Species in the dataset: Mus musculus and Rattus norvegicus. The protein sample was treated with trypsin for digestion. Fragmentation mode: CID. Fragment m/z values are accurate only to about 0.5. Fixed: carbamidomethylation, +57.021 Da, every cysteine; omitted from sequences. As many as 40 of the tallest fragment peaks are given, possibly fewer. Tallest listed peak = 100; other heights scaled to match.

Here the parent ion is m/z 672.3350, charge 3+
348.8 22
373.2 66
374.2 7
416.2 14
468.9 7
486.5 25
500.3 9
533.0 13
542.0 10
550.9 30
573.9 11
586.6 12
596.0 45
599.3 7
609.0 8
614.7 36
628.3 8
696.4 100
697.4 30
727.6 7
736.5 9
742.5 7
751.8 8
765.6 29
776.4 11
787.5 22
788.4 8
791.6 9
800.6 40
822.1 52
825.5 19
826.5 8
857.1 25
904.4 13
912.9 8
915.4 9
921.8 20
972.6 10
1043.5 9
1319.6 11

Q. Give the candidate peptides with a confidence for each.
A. {"(ac)-MEIKDQGAQM(ox)EPLLPTR": "99%"}

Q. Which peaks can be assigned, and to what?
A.
m/z 348.8: y6^2+
m/z 373.2: y3
m/z 374.2: y3 isotope
m/z 416.2: b3
m/z 486.5: y4
m/z 542.0: y9-18^2+
m/z 550.9: y9^2+
m/z 586.6: y10^2+
m/z 596.0: b10^2+
m/z 599.3: y5
m/z 614.7: y11^2+ or y16^3+
m/z 696.4: y6
m/z 697.4: y6 isotope
m/z 727.6: y13-18^2+
m/z 736.5: y13^2+
m/z 765.6: b13^2+
m/z 787.5: b6
m/z 788.4: b6 isotope
m/z 791.6: y14-18^2+
m/z 800.6: y14^2+
m/z 822.1: b14^2+
m/z 825.5: y7
m/z 857.1: y15^2+
m/z 915.4: b8
m/z 921.8: y16^2+
m/z 972.6: y8
m/z 1043.5: b9
m/z 1319.6: b11

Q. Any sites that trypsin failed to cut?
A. 1, namely after K4.

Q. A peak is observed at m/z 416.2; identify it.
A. At m/z 416.2 the ion is b3, which denotes the first 3 residues (MEI), charge 1+.